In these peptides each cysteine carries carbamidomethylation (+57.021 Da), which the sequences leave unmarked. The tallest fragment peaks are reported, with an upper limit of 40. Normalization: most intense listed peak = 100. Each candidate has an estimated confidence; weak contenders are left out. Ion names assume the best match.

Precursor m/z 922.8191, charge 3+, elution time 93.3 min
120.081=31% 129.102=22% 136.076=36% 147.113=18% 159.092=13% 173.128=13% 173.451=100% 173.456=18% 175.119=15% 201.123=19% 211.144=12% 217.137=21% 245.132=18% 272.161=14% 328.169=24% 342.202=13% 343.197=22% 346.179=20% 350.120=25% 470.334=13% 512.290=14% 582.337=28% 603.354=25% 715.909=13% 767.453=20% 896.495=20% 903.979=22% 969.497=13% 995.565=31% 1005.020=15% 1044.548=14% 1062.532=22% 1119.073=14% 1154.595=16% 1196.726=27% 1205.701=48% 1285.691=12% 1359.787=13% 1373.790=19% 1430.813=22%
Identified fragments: 120.08 is F immonium, 175.12 is y1, 211.14 is internal PI, 217.14 is a2, 245.13 is b2, 272.16 is internal GTL, 328.17 is b3-H2O, 342.20 is internal IVE, 346.18 is b3, 512.29 is b5-H2O, 603.35 is y11++, 715.91 is y14++, 767.45 is y7, 896.50 is y8, 903.98 is y18++, 969.50 is y19++, 995.57 is y9, 1005.02 is y20++, 1062.53 is y21++, 1119.07 is y22++, 1154.60 is y23++, 1205.70 is y11, 1373.79 is y13, 1430.81 is y14
Putative peptide: MLTIAIDAMGGDFGPAPIVEGTLHALR, confident, 99%
Modifications: none
Formula: C123H200N32O36S2
Matched intensity: 55%
Bonds covered: 15 of 26
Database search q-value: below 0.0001
From protein: Phosphate acyltransferase (plsX, A0AA86AJB6)
Location: 1-27

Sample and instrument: Species listed for the study: Sulfurospirillum multivorans and Sulfurospirillum cavolei NBRC 109482. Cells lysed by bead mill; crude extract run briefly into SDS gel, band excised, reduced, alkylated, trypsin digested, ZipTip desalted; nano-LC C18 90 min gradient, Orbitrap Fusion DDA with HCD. Conditions of this sample: material: cells; extract: crude extract, short SDS gel cleanup. Peptides were generated by digestion with trypsin. Fragment spectra were generated by HCD and measured on Orbitrap Fusion.